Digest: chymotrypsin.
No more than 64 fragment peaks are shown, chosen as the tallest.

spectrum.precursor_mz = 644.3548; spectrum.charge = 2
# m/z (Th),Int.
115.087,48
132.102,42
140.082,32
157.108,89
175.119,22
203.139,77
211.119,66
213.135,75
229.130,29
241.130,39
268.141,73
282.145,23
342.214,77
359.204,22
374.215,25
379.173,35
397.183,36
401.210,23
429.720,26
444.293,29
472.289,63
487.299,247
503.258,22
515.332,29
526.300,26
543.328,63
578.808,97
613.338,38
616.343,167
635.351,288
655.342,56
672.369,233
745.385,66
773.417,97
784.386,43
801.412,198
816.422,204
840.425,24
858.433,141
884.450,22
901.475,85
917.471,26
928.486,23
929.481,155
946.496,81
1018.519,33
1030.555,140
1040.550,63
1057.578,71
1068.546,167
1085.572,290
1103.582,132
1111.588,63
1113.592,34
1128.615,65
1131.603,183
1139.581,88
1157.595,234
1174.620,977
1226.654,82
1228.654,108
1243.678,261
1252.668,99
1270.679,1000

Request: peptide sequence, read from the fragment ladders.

Since the precursor at m/z 644.3548 has charge 2+, its neutral mass is 1286.695 Da.

y ladder (C-terminus first), start = water + proton (19.018):
y1 132.102: +113.084 = L/I
y2 203.139: +71.037 = A
y 487.299: +284.160 = a gap that may be Q + R (this step gives no order)
y 616.343: +129.044 = E
y 745.385: +129.042 = E
y 816.422: +71.037 = A
y 1030.555: +214.133 = a gap that may be L/I + T (this step gives no order)
y 1131.603: +101.048 = T
From the final y ion to the whole peptide (MH+): 156.10 = R

b ladder, read from the N-terminal end, beginning with a proton (1.007):
b 359.204: +358.197 = a stretch that the mass alone does not identify
b 472.289: +113.085 = L/I
b 543.328: +71.039 = A
b 672.369: +129.041 = E
b 801.412: +129.043 = E
b 858.433: +57.021 = G
b 1085.572: +227.139 = a gap that may be A + R, or L/I + N, or Q + V (this step gives no order)
Spacing between the final b ion and MH+ minus water: 184.12 = a gap that may be A + L/I (this step gives no order)

Across the two ladders, b 359.204 to the complement of y 1030.555: 101.05 = T

That gives RTTLAEEG<gap 227.139>AL; these steps do not settle the rest. Any L could be I.

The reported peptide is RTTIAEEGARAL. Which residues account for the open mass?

AR accounts for the 227.139 gap (calc. 227.138).
The peptide's calculated mass is 1286.694 Da.

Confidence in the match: secure
Matched peaks: y1 = 132.102, y2 = 203.139, b2-NH3 = 241.130, y3-NH3 = 342.214, b3 = 359.204, b7(2+) = 401.210, b8(2+) = 429.720, a4 = 444.293, b4 = 472.289, y5 = 487.299, a5 = 515.332, b5-NH3 = 526.300, b5 = 543.328, b11(2+) = 578.808, y6 = 616.343, precursor-H2O(2+) = 635.351, b6-NH3 = 655.342, b6 = 672.369, y7 = 745.385, a7 = 773.417, b7-NH3 = 784.386, b7 = 801.412, y8 = 816.422, b8-H2O = 840.425, b8 = 858.433, y10 = 1030.555, a10 = 1057.578, b10-NH3 = 1068.546, b10 = 1085.572, y11-H2O = 1113.592, y11 = 1131.603, b11-NH3 = 1139.581